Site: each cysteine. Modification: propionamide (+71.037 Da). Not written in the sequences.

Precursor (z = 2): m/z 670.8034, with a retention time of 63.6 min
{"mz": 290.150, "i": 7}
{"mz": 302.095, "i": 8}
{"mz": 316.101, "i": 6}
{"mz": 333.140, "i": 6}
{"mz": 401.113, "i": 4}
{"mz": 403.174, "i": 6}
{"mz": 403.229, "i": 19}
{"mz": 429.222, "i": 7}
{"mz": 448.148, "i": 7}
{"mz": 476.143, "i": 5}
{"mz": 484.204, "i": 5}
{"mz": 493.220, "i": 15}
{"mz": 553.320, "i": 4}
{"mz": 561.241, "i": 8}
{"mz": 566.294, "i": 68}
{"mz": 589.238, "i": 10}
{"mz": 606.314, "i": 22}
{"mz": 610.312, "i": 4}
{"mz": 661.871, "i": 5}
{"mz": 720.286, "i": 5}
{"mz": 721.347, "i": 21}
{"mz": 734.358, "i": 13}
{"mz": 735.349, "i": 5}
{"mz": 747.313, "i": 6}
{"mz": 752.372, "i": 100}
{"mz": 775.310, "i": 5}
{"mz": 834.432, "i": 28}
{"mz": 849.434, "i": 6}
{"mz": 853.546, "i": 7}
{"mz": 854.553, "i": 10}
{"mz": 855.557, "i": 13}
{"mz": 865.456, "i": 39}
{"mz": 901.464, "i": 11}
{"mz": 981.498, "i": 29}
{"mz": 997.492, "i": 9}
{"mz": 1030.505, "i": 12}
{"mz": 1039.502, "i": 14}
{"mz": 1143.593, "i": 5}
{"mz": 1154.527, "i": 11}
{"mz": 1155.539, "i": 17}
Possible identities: {"GEDCLWYLDR": 0.99}
Formula: C59H85N15O19S | Error: +4.1 ppm | Intensity explained: 52% | Bonds covered: 7 of 9 | Neutral mass: 1339.592 Da | Termini: one end was not made by the enzyme | Order not fixed by the main ion series: G1-E2, D9-R10
Peak identities:
290.150	y2
403.229	y3
566.294	y4
752.372	y5
865.456	y6
1039.502	y7
1154.527	y8
302.095	b3
476.143	b4
775.310	b6
734.358	y5-H2O
735.349	y5-NH3
448.148	a4
747.313	a6

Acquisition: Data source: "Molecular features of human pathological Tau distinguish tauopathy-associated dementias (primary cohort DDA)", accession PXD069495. The sample material stems from Homo sapiens. Sample details: material: cerebral cortex; clinical group: chronic traumatic encephalopathy; extract: sarkosyl-insoluble fraction. The digesting enzyme was trypsin. Instrument for these spectra: timsTOF Pro.